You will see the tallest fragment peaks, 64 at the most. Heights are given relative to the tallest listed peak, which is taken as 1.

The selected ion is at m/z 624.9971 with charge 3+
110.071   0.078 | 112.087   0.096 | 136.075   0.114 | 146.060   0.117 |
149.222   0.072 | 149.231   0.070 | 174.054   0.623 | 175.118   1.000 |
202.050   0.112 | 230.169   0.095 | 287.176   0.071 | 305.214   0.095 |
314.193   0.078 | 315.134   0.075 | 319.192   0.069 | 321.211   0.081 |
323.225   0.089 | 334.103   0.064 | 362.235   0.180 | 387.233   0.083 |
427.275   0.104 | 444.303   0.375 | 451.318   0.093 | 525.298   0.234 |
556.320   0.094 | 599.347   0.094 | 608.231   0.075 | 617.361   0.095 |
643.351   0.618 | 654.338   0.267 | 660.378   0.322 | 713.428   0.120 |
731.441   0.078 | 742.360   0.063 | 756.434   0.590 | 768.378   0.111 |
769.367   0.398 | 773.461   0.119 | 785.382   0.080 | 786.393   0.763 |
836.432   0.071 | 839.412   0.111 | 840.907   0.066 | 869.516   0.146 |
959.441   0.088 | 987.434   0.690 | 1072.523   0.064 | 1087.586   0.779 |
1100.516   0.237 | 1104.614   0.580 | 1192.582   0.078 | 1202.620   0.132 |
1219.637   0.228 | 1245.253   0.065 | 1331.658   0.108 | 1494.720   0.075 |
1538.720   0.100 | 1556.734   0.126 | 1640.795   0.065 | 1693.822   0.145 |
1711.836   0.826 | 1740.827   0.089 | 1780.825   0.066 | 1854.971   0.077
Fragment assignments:
175.118	y1 +R
444.303	y3 +IR
287.176	y4++ +E
660.378	y5 +S
773.461	y6 +L
387.233	y6++
1104.614	y8 +W(diox)L
1219.637	y9 +D
362.235	b1 +(tmtpro)-G
525.298	b2 +Y
654.338	b3 +E
769.367	b4 +D
987.434	b5 +W(diox)
1100.516	b6 +L
314.193	y2-NH3
427.275	y3-NH3
556.320	y4-NH3
643.351	y5-NH3
756.434	y6-NH3
869.516	y7-NH3
1087.586	y8-NH3
1202.620	y9-NH3
1331.658	y10-NH3
1494.720	y11-NH3
959.441	a5
1072.523	a6
334.103	internal DW(diox)
112.087	immonium R-NH3
136.075	immonium Y
305.214	tag ion
Proposed peptide: (tmtpro)-GYEDW(diox)LLSEIRR
How sure: probable
Formula: C77[13C]7H130N20[15N]2O26 | Monoisotopic mass: 1871.9702 Da | Bonds covered: 10 of 11 | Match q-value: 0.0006 | Order taken from the database: I10-R11

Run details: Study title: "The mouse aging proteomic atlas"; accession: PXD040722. The sample is from Mus musculus. Conditions of this sample: strain: C57BL/6J; genotype: wild type; mixed in run: ages 6, 15, 24 and 30 months. The protease here was trypsin. Spectra were acquired on Orbitrap Fusion Lumos.